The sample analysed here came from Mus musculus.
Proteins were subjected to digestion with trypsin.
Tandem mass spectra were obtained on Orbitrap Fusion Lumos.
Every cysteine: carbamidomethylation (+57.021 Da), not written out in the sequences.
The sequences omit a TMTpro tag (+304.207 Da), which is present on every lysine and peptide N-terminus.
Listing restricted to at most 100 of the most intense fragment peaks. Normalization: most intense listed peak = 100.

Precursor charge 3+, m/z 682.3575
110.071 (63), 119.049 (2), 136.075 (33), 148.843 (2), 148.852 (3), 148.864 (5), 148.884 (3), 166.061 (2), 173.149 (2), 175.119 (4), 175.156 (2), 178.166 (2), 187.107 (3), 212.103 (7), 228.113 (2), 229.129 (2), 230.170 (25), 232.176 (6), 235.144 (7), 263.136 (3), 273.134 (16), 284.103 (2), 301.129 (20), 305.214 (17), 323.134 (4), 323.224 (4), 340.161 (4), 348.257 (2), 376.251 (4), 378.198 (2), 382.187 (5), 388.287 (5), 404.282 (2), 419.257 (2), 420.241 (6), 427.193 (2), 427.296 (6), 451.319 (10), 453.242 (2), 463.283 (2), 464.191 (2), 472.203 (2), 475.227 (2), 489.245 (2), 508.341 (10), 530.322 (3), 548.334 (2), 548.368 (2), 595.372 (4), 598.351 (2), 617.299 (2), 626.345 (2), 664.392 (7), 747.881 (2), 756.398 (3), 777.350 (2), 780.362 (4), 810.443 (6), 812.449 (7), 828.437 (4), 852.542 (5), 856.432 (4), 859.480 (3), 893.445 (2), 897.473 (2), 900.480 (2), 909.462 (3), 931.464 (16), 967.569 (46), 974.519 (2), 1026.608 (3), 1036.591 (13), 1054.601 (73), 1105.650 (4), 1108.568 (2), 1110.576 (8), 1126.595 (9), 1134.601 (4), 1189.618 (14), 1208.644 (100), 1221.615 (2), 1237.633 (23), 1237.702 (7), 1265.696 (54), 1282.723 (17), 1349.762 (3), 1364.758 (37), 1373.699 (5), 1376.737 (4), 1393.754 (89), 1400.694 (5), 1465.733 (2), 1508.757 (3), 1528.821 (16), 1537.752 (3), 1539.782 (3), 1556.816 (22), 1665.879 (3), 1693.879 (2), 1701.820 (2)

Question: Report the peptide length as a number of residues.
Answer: 12 amino acid residues.

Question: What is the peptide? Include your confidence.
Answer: DKDSPNQYHYVA
Assignment confidence: near certain, 99%
Also possible: none in contention

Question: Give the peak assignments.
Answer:
- immonium H, 110.071
- immonium Y, 136.075
- int. PN, 212.103
- int. YV-CO, 235.144
- int. YV, 263.136
- int. YH-CO, 273.134
- int. YH, 301.129
- tag ion, 305.214
- int. PNQ, 340.161
- b1, 420.241
- int. SPNQ, 427.193
- int. YHY, 464.191
- y4, 489.245
- int. KD, 548.334
- y6, 780.362
- b2, 852.542
- b3, 967.569
- a4, 1026.608
- b4-H2O, 1036.591
- b4, 1054.601
- a6, 1237.702
- b6, 1265.696
- b7-NH3, 1376.737
- b7, 1393.754
- a8, 1528.821
- b8-NH3, 1539.782
- b8, 1556.816
- a9, 1665.879
- b9, 1693.879

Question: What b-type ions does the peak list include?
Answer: b1, b2, b3, b4, b6, b7, b8 and b9.

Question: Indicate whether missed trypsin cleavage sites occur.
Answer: Count: 1. Location: after K2.

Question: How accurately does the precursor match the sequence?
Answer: Taking 682.3576 as the calculated m/z, the error equals -0.2 ppm.